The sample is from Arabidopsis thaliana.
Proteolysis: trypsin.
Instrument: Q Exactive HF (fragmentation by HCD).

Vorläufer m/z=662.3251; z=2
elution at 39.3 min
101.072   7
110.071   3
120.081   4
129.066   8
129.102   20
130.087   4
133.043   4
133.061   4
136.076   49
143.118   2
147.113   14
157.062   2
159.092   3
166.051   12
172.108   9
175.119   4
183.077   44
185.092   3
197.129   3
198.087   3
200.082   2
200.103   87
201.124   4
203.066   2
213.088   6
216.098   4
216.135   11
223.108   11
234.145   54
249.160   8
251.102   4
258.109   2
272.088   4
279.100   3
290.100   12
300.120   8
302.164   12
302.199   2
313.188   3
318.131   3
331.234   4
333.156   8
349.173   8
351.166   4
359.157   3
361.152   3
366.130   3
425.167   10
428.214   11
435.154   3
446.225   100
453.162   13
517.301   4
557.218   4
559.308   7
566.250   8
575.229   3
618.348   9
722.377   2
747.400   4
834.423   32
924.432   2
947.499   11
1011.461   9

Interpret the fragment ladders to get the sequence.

The 2+ precursor at m/z 662.3251 corresponds to a neutral mass of 1322.636 Da.

y series, reading in from the C-terminus, initial value water plus a proton (19.018):
y1 147.113: +128.095 = K
y2 234.145: +87.032 = S
y3 349.173: +115.028 = D
y4 446.225: +97.052 = P
y5 559.308: +113.083 = L/I
y6 722.377: +163.069 = Y
y8 924.432: +202.055 = a mass that would fit D + S
y9 1011.461: +87.029 = S
How far from the last y ion to MH+? 312.18 = a stretch that the mass alone does not identify

b ions, from the N-terminus, starting at a proton (1.007):
b2 200.103: +199.096 = a mass that would fit A + Q
b3 313.188: +113.085 = L/I

Putting the steps together: (199.096 Da)LS(202.055 Da)YLPDSK. This is not a full sequence. Leu and Ile weigh the same, so both are written L.

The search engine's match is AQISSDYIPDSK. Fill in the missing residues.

199.096: AQ, 199.096 by calculation
202.055: SD, 202.059 by calculation
The peptide's calculated mass is 1322.635 Da.

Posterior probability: 0.99
Ion assignments:
- 446.23: y4
- 200.10: b2
- 234.15: y2
- 136.08: imm Y
- 183.08: b2-NH3
- 129.10: y1-H2O
- 147.11: y1
- 453.16: internal-SSDY
- 290.10: internal-SSD
- 428.21: y4-H2O
- 216.14: y2-H2O
- 1011.46: y9
- 172.11: a2
- 349.17: y3
- 300.12: internal-PDS
- 559.31: y5
- 101.07: imm Q
- 213.09: internal-PD
- 201.12: internal-IS
- 251.10: internal-DY-CO
- 272.09: internal-SSD-H2O
- 130.09: y1-NH3
- 185.09: internal-PD-CO
- 366.13: internal-SDY
- 279.10: internal-DY
- 313.19: b3
- 203.07: internal-SD
- 722.38: y6
- 924.43: y8